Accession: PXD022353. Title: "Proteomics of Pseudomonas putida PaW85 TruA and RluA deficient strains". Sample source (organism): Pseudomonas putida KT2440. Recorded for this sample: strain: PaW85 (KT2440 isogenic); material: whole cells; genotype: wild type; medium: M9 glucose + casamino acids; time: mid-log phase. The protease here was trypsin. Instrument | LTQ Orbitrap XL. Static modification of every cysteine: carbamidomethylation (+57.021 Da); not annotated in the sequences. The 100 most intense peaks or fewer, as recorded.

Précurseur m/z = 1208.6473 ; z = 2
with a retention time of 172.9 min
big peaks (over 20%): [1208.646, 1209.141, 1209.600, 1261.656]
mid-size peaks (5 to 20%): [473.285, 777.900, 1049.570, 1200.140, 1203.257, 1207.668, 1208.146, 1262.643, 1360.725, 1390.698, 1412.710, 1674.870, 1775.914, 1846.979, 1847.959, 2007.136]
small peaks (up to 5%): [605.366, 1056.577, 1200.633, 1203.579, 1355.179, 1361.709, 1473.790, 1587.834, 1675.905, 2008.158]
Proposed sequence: NGVSLVATSNIVPDGLYKDGLQR - fairly confident
Mods: none
Chemical formula: C105H174N30O35
Intensity explained: 67%
Protein's organism: Pseudomonas putida
Assignments: 1208.646 prec++, 1209.141 prec++ M+1, 1261.656 y11+, 1846.979 y17+, 1360.725 y12+, 473.285 y4+, 1775.914 y16+, 1049.570 y9+, 1200.140 prec-NH3++, 1674.870 y15+, 1200.633 prec-NH3++ M+1, 1056.577 b11+, 1587.834 y14+, 1473.790 y13+